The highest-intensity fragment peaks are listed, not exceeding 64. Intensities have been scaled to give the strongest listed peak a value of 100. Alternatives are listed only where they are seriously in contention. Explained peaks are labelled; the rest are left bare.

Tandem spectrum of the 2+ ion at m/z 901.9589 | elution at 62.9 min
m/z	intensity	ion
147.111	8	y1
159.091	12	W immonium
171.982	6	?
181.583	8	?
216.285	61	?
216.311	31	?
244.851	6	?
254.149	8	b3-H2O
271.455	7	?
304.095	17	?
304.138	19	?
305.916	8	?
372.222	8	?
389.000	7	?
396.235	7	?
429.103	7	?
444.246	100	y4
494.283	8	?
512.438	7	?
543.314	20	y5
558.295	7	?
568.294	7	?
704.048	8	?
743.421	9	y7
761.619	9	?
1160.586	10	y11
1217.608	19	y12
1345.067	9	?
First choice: LTGAGWGGC[+57.0215]TVSIVPAEK
Assignment confidence: strong
Elemental formula: C79H127N21O25S
Precursor error: -0.0 ppm
Explained intensity: 43%
Bonds covered: 6 of 17
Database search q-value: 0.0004
Species: Bos taurus
Measured neutral mass: 1801.903 Da

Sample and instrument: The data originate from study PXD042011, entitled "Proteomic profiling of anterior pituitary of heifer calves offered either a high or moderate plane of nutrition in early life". Source organism: Bos taurus. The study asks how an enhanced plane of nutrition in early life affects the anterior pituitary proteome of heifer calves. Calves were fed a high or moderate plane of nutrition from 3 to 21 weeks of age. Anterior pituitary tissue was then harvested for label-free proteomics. The enzyme used for digestion was trypsin. Instrument: Q Exactive HF (fragmentation by HCD).